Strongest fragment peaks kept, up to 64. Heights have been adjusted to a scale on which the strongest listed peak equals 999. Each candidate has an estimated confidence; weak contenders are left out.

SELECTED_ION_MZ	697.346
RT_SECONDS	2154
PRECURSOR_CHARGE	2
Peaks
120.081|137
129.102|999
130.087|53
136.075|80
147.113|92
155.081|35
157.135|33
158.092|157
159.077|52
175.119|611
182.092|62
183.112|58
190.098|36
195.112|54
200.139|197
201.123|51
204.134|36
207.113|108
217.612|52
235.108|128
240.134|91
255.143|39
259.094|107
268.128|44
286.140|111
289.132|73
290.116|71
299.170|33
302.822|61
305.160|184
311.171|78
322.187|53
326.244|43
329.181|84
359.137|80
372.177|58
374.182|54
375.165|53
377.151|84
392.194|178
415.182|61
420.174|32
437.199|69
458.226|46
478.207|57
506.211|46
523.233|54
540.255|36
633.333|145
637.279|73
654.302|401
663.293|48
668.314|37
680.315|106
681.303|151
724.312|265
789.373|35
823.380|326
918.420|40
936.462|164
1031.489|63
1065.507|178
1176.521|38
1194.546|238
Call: AKEEIVSAEMMR (0.99)
Mods: none | Elemental formula: C57H100N16O20S2 | Calculated monoisotopic mass: 1392.6741 Da | Explained intensity: 37% | Bonds covered: 8 of 11 | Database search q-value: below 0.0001 | From protein: Protein translocase subunit SecA (secA, B4F102) | Residues: 749-760 | Precursor neutral mass: 1392.677 Da | Residues whose order the peaks leave open: A1-K2, A8-E9
Identified fragments:
158.09,y1-NH3
175.12,y1
183.11,b2-NH3
200.14,b2
289.13,y2-NH3
311.17,b3-H2O
329.18,b3
372.18,internal EEI
420.17,y3-NH3
437.20,y3
458.23,b4
637.28,y5
724.31,y6
823.38,y7
936.46,y8
1065.51,y9
1194.55,y10

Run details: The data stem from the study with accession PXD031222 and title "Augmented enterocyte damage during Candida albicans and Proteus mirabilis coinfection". Organisms in this study: Candida albicans and Proteus mirabilis HI4320. Recorded for this sample: strain: HI4320; medium: KBM cell culture medium; treatment: none (unconditioned medium); time: 5 h. Proteins were proteolysed with trypsin. Instrument of acquisition: Q Exactive HF.